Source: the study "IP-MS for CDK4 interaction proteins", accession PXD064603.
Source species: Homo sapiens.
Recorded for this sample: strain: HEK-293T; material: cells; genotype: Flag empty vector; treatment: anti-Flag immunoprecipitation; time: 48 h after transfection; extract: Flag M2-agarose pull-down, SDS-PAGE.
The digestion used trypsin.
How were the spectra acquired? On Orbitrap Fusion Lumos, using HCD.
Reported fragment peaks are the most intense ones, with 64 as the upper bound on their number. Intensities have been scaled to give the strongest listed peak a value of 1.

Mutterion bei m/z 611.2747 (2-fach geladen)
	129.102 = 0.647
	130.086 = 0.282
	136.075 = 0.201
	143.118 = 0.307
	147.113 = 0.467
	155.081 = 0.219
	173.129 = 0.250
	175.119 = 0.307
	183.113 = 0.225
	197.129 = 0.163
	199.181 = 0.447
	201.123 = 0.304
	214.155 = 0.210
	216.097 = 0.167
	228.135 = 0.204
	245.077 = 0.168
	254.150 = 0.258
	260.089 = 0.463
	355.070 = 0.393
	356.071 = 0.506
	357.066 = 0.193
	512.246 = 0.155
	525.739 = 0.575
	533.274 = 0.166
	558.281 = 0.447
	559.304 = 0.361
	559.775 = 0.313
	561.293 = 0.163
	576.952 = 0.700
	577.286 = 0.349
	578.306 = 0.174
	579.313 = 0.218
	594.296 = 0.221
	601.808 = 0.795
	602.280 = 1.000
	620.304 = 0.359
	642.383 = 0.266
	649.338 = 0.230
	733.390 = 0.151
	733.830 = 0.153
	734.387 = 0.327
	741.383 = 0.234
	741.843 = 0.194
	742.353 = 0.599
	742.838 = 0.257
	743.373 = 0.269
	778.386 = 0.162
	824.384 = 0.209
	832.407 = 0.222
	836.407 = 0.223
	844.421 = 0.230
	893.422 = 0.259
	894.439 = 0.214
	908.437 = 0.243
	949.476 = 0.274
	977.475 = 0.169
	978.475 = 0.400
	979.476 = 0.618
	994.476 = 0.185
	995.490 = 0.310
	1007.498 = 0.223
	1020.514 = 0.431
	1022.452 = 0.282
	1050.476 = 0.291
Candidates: {"QAEDEAC(pam)GSIK": 0.35}
Measured neutral mass: 1220.535 Da
Fragment ions: y(1) = 147.113 | y(5) = 578.306 | y(6) = 649.338 | y(7) = 778.386 | y(8) = 893.422 | y(9) = 1022.452 | y(1)-H2O = 129.102 | y(1)-NH3 = 130.086 | precursor-H2O++ = 602.280